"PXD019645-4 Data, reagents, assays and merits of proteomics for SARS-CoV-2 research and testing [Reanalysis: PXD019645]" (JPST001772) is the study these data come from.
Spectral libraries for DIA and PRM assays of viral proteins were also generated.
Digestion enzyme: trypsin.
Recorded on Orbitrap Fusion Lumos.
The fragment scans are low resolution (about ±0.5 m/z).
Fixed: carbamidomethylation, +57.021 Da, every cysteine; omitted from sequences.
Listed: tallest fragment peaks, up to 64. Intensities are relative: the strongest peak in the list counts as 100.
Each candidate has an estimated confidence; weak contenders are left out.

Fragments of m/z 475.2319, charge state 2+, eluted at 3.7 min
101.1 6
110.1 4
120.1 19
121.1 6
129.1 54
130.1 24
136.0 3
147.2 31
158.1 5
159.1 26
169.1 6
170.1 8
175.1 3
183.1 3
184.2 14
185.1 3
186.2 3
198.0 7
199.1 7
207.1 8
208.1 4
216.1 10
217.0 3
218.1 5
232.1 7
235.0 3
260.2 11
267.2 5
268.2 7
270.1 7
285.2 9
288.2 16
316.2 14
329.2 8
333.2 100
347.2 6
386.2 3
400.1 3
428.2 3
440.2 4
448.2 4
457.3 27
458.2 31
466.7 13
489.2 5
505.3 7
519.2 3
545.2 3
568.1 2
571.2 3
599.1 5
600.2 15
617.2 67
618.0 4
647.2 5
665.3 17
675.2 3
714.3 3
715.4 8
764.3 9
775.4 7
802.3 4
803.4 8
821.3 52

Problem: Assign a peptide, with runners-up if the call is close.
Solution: KGVCGDWK
Probability correct: 99%

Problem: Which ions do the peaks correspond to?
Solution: 147.2 is y1, 333.2 is y2, 448.2 is y3, 505.3 is y4, 665.3 is y5, 764.3 is y6, 821.3 is y7, 285.2 is b3, 617.2 is b6, 803.4 is b7, 129.1 is y1-H2O, 316.2 is y2-NH3, 647.2 is y5-H2O, 169.1 is b2-NH3, 267.2 is b3-H2O, 268.2 is b3-NH3, 428.2 is b4-NH3, 600.2 is b6-NH3, 101.1 is a1, 158.1 is a2, 775.4 is a7, 159.1 is Imm-W, 618.0 is b6 M+1

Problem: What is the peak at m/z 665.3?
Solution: Peak m/z 665.3 -> y5: the last 5 residues (CGDWK), charge 1+.